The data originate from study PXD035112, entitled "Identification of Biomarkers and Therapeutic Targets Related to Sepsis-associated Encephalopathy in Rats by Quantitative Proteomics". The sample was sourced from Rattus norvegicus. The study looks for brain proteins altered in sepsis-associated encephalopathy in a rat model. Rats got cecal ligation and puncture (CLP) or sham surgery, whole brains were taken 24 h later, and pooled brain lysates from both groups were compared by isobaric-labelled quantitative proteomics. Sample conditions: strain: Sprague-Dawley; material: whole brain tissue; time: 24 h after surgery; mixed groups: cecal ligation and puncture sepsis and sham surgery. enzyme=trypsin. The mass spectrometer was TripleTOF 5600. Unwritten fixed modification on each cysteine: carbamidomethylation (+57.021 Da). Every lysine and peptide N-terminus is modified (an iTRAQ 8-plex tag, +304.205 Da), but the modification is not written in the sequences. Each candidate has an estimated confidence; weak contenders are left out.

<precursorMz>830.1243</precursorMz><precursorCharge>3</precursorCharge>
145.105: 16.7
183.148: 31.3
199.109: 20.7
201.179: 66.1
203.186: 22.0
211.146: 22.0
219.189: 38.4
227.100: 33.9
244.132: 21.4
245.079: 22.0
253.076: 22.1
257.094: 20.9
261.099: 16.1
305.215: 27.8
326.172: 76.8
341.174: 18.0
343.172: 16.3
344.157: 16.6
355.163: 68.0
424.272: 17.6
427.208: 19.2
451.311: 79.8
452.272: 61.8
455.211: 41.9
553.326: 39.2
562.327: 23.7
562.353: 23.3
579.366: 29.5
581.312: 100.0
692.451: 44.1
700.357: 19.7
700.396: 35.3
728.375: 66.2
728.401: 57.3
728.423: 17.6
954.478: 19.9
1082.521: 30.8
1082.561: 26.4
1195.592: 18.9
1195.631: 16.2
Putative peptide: FEFPEQLPLDEFLQK - 99%
Theoretical neutral mass: 2487.3511 Da | Organism: Rattus norvegicus | Observed mass: 2487.351 Da | Residues whose order the peaks leave open: P4-E5, P8-F12
Peak assignments:
451.311: y1
452.272: b1
455.211: int. PLDE
553.326: a2
562.353: y2-NH3
579.366: y2
581.312: b2
692.451: y3
700.396: a3
728.401: b3
954.478: b5
1082.561: b6
1195.631: b7